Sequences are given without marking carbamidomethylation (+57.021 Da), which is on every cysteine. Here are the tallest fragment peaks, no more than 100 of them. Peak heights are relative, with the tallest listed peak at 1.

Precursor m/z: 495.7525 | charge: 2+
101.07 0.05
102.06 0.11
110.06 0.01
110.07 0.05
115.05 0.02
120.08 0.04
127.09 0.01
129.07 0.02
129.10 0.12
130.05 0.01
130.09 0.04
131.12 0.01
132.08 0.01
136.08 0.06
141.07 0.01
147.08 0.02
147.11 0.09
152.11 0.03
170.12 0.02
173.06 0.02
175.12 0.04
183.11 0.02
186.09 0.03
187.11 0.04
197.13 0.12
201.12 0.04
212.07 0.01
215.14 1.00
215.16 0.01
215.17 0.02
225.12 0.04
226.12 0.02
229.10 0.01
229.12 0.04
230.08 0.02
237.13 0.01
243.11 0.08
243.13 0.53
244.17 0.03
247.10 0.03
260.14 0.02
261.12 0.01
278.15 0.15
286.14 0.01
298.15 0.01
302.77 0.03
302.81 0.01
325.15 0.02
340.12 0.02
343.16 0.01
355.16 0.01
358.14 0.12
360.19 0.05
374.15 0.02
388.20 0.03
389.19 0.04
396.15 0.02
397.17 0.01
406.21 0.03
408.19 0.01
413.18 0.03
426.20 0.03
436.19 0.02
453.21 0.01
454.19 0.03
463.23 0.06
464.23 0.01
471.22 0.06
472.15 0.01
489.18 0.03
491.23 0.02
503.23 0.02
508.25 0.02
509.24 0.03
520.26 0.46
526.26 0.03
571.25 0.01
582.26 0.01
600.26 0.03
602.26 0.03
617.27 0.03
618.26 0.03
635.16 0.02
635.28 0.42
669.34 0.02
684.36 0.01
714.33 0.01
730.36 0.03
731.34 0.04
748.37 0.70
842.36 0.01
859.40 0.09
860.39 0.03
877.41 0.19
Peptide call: LELDGGQMK
Match confidence: 99%
Chemical formula: C41H71N11O15S
Error: +5.3 ppm
Share of listed intensity explained: 78%
Backbone bonds with an ion: 8 of 8
Order taken from the database: none
Labelled peaks:
| m/z | ion |
|---|---|
| 101.07 | Imm-Q |
| 102.06 | Imm-E |
| 115.05 | internal-GG |
| 129.10 | y_1-18 |
| 130.09 | y_1-17 |
| 147.11 | y_1 |
| 173.06 | internal-DG |
| 186.09 | internal-GQ |
| 201.12 | internal-LD-28 |
| 215.14 | a_2 |
| 225.12 | b_2-18 |
| 229.12 | internal-LD |
| 230.08 | internal-DGG |
| 243.11 | internal-GGQ |
| 243.13 | b_2 |
| 260.14 | y_2-18 |
| 278.15 | y_2 |
| 286.14 | internal-LDG |
| 343.16 | internal-LDGG |
| 358.14 | internal-DGGQ |
| 374.15 | internal-GGQM |
| 388.20 | y_3-18 |
| 389.19 | y_3-17 |
| 406.21 | y_3 |
| 463.23 | y_4 |
| 503.23 | y_5-17 |
| 520.26 | y_5 |
| 617.27 | y_6-18 |
| 618.26 | y_6-17 |
| 635.28 | y_6 |
| 730.36 | y_7-18 |
| 731.34 | y_7-17 |
| 748.37 | y_7 |
| 859.40 | y_8-18 |
| 860.39 | y_8-17 |
| 877.41 | y_8 |

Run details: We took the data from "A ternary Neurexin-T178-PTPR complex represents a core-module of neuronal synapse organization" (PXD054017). Species listed for the study: Mus musculus and Rattus norvegicus. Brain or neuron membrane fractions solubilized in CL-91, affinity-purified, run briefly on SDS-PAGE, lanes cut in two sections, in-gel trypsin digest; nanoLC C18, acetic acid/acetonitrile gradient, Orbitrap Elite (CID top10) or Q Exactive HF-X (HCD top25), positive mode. Digested with trypsin. Fragmentation was done with HCD.